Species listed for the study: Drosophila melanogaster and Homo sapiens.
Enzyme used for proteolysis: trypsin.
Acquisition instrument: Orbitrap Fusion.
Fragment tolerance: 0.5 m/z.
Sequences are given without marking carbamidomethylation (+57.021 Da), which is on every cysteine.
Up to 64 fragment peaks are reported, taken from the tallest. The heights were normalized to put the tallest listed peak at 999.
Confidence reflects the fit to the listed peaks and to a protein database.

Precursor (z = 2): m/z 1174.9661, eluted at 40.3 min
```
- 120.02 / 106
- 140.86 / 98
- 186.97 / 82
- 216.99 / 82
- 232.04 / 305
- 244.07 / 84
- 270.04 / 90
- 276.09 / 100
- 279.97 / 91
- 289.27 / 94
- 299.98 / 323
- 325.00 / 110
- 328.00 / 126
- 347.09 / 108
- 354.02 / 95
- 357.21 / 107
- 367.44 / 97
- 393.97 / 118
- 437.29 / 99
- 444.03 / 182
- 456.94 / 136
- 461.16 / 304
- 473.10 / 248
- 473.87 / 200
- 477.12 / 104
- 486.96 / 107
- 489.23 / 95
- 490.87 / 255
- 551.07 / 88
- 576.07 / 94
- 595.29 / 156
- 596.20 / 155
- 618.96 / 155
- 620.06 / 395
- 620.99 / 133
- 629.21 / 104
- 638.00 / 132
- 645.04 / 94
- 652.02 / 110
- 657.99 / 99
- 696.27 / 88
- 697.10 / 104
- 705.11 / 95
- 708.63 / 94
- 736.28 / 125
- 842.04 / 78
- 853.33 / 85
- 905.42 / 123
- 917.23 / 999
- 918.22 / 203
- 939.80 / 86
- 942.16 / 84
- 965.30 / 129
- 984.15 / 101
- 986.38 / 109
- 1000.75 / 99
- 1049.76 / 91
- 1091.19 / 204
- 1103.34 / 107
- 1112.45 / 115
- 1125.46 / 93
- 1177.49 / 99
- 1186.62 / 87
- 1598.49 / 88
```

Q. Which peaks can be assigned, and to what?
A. F immonium at 120.02, y2 at 232.04, y3 at 347.09, y5-NH3 at 444.03, y5 at 461.16, b4-H2O at 473.10, b4 at 490.87, y6 at 576.07, b5-H2O at 620.06, b5-H2O 13C at 620.99, b5 at 638.00, y7 at 705.11, b7 at 842.04, y9 at 917.23, y9 13C at 918.22

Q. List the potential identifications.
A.
- [+42.0106]-MDDSFFGFDTNLPDEDGGDGR: 0.99

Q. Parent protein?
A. Protein associated with topo II related - 1, isoform A (Patr-1, Q9VEN9, Drosophila melanogaster), residues 1 to 21; it is shared, with other genes numbering 1.